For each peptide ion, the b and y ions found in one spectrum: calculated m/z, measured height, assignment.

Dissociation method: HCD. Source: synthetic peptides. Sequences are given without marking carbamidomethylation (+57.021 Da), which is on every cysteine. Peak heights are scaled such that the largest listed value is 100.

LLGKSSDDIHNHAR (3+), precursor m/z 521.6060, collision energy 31
175.12	5	y1
227.18	11	b2
246.16	4	y2
249.13	1	y4^2
284.20	2	b3
317.66	17	y5^2
374.20	33	y6^2
383.21	8	y3
408.71	1	b8^2
412.29	1	b4
431.72	8	y7^2
489.23	3	y8^2
497.26	24	y4
499.32	1	b5
532.75	7	y9^2
533.78	3	b10^2
576.26	48	y10^2
586.36	1	b6
590.80	2	b11^2
634.32	14	y5
640.31	10	y11^2
659.33	1	b12^2
668.82	100	y12^2
694.85	1	b13^2
701.38	2	b7
725.36	14	y13^2
747.40	4	y6
816.41	12	b8
862.43	4	y7
929.49	4	b9
977.45	2	y8
1064.49	3	y9
1151.52	5	y10

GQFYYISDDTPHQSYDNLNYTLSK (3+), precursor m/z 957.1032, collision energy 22
147.11	1	y1
186.09	100	b2
234.14	5	y2
333.16	78	b3
347.23	3	y3
448.28	6	y4
496.22	26	b4
611.34	3	y5
659.28	24	b5
723.35	1	y12^2
725.38	3	y6
772.37	18	b6
791.88	4	y13^2
820.35	1	b14^2
838.47	1	y7
840.40	18	y14^2
859.40	3	b7
890.93	10	y15^2
948.44	10	y16^2
959.40	1	b16^2
974.43	1	b8
1005.96	15	y17^2
1016.42	1	b17^2
1049.47	80	y18^2
1067.54	2	y9
1089.45	1	b9
1106.01	60	y19^2
1187.55	67	y20^2
1190.50	2	b10
1230.60	2	y10
1269.08	39	y21^2
1317.63	3	y11
1342.61	31	y22^2
1445.69	1	y12
1679.80	1	y14
1780.85	1	y15

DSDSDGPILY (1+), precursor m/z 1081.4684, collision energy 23
182.08	1	y1
203.07	1	b2
295.17	2	y2
318.09	1	b3
405.13	1	b4
408.25	1	y3
505.30	26	y4
520.15	4	b5
562.32	20	y5
577.17	7	b6
674.23	6	b7
677.35	6	y6
764.38	5	y7
787.31	78	b8
879.41	2	y8
900.39	100	b9
966.44	1	y9

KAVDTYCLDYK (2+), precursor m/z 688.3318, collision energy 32
147.11	30	y1
200.14	17	b2
299.21	17	b3
310.18	100	y2
414.23	21	b4
419.69	1	b7^2
425.20	20	y3
515.28	6	b5
533.75	1	b9^2
538.29	13	y4
588.77	1	y9^2
678.35	14	b6
698.32	22	y5
838.38	10	b7
861.38	17	y6
951.46	6	b8
962.43	34	y7
1066.49	50	b9
1077.46	48	y8
1176.52	50	y9
1229.55	7	b10
1247.56	45	y10

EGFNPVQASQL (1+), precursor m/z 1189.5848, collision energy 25
347.19	3	y3
448.18	14	b4
545.24	8	b5
546.29	40	y5
644.30	30	b6
742.41	100	y7
772.36	47	b7
843.40	80	b8
856.45	14	y8
930.43	40	b9
1058.49	36	b10

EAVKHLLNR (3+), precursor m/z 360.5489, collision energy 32
175.12	34	y1
201.09	3	b2
201.63	1	y3^2
258.17	1	y4^2
289.16	39	y2
326.70	58	y5^2
390.75	14	y6^2
396.24	1	b7^2
402.25	100	y3
428.25	1	b4
440.28	4	y7^2
475.80	2	y8^2
515.33	75	y4
652.39	45	y5
780.48	5	y6

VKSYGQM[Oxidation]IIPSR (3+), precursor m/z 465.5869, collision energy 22
175.12	3	y1
180.11	6	y3^2
228.17	5	b2
236.65	3	y4^2
262.15	1	y2
293.19	1	y5^2
315.20	1	b3
332.18	4	b6^2
359.20	100	y3
366.71	7	y6^2
405.69	24	b7^2
430.74	1	y7^2
459.25	4	y8^2
462.24	14	b8^2
472.29	35	y4
478.27	2	b4
518.78	4	b9^2
535.29	1	b5
540.78	1	y9^2
584.29	4	y10^2
585.37	22	y5
648.34	8	y11^2
663.35	9	b6
732.41	4	y6
810.38	12	b7
860.47	1	y7
917.49	1	y8
923.47	15	b8
1036.55	1	b9